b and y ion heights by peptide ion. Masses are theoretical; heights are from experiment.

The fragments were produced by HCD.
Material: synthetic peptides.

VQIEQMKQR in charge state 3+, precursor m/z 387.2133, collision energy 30
175.1190	98	y1
216.1399	20	y3++
228.1343	35	b2
281.6601	3	y4++
303.1775	47	y2
345.6894	14	y5++
410.2107	49	y6++
431.2725	56	y3
466.7527	62	y7++
530.7820	20	y8++
562.3130	86	y4
690.3716	72	y5
819.4141	100	y6

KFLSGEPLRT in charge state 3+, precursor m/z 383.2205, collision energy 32
120.0655	6	y1
243.6554	39	y4++
276.1666	13	y2
276.1707	13	b2
389.2507	44	y3
389.2547	44	b3
476.2867	4	b4
486.3035	100	y4
533.3082	21	b5
615.3461	1	y5
662.3508	4	b6
672.3675	1	y6
759.3995	1	y7
759.4036	1	b7

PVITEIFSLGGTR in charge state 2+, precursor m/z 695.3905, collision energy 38
175.1190	31	y1
197.1284	100	b2
310.2125	17	b3
390.2096	13	y4
411.2602	5	b4
540.3028	8	b5
590.3256	14	y6
737.3940	34	y7
850.4781	31	y8
979.5208	26	y9
1080.5684	53	y10
1193.6525	51	y11
1292.7208	5	y12

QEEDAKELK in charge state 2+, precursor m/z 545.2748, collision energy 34
147.1128	100	y1
258.1085	14	b2
260.1969	59	y2
387.1510	12	b3
389.2395	7	y3
481.2455	8	y8++

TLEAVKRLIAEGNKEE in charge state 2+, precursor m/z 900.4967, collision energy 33
148.0604	21	y1
215.1390	100	b2
344.1816	69	b3
405.1980	66	y3
415.2187	80	b4
514.2871	16	b5
576.2624	59	y5
698.4014	19	b13++
705.3050	23	y6
762.4489	21	b14++
776.3421	34	y7
798.4832	23	b7
911.5673	23	b8
1024.6514	51	b9
1095.6885	31	b10
1224.7311	36	b11
1281.7526	15	b12

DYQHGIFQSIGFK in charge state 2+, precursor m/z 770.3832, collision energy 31
147.1128	43	y1
279.0975	21	b2
294.1812	30	y2
351.2027	61	y3
407.1561	7	b3
464.2867	13	y4
544.2150	29	b4
551.3188	28	y5
567.3087	90	y10++
601.2365	29	b5
631.3380	16	y11++
679.3774	15	y6
712.8697	18	y12++
714.3206	35	b6
826.4457	46	y7
861.3890	12	b7
939.5298	19	y8
989.4476	17	b8
996.5513	100	y9
1076.4796	10	b9
1133.6102	53	y10
1189.5636	10	b10
1246.5851	11	b11
1261.6688	8	y11
1393.6536	7	b12

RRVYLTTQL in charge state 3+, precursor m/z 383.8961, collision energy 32
132.1019	100	y1
157.1084	14	b2++
206.6426	12	b3++
288.1743	72	b4++
313.2095	3	b2
344.7163	50	b5++
395.2401	77	b6++
445.7640	49	b7++
509.7932	31	b8++
575.3399	10	y5
575.3412	10	b4
688.4253	8	b5
789.4730	5	b6
890.5207	4	b7